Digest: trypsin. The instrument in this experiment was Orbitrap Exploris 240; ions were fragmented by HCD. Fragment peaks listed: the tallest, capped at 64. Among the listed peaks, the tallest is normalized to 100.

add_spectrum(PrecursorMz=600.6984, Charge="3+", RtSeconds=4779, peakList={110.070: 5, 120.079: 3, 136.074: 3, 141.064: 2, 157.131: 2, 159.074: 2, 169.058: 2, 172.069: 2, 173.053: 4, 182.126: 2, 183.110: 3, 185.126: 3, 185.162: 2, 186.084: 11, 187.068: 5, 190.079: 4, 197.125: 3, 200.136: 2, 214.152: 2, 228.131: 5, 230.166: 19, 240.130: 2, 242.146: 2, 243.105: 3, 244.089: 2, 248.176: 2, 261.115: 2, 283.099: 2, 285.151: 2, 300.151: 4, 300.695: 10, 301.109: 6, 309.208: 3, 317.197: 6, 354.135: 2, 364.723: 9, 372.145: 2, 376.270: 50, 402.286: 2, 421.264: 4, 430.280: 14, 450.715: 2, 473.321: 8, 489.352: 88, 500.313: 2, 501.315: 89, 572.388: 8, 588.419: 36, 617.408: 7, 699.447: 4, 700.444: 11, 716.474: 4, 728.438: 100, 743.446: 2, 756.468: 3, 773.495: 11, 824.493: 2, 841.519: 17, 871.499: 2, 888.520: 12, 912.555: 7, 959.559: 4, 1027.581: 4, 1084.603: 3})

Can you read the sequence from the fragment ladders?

The precursor, m/z 600.6984 with charge state 3+, has neutral mass 1799.073 Da.

y ions in order from the C-terminus, measured from water plus a proton (19.018):
y1 376.270: +357.252 = K(+229.16)
y2 489.352: +113.082 = L/I
y3 588.419: +99.067 = V
y4 716.474: +128.055 = Q
y5 773.495: +57.021 = G
y6 888.520: +115.025 = D
y7 959.559: +71.039 = A
Final y -> MH+: 840.52 = a stretch of undetermined residues

b-ion ladder, read starting at the N-terminus, from a single proton (1.007):
b1 317.197: +316.190 = S with the terminal +229.16
b2 430.280: +113.083 = L/I
b3 501.315: +71.035 = A
b5 728.438: +227.123 = maybe A + R, or L/I + N, or Q + V; order not shown
b6 841.519: +113.081 = L/I
b7 912.555: +71.036 = A
b8 1027.581: +115.026 = D
b9 1084.603: +57.022 = G

The steps fix [+229.1629]-SLA[gap 227.123]LADGQVLK[+229.1629], where a mass stands for residues that they leave open. L is written for L/I.

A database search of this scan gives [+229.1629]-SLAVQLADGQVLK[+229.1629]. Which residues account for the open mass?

227.123 = VQ (calculated 227.127)
The whole peptide comes to 1799.092 Da, against 1799.073 measured.

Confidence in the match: 99%
Matched peaks: 728.438: b5, 501.315: b3, 489.352: y2, 376.270: y1, 588.419: y3, 230.166: cleaved tag, 841.519: b6, 430.280: b2, 888.520: y6, 700.444: a5, 186.084: int GQ, 773.495: y5, 473.321: a3, 912.555: b7, 301.109: int DGQ, 317.197: b1, 187.068: int AD, 228.131: int VQ, 716.474: y4, 1027.581: b8, 173.053: int DG, 699.447: y4-NH3, 959.559: y7, 300.151: int LAD, 756.468: y5-NH3, 185.126: int LA, 1084.603: b9, 157.131: int LA-CO, 871.499: y6-NH3, 214.152: int QL-CO, 159.074: int AD-CO, 824.493: b6-NH3, 402.286: a2, 285.151: int GQV, 372.145: int ADGQ, 242.146: int QL, 244.089: int ADG, 200.136: int VQ-CO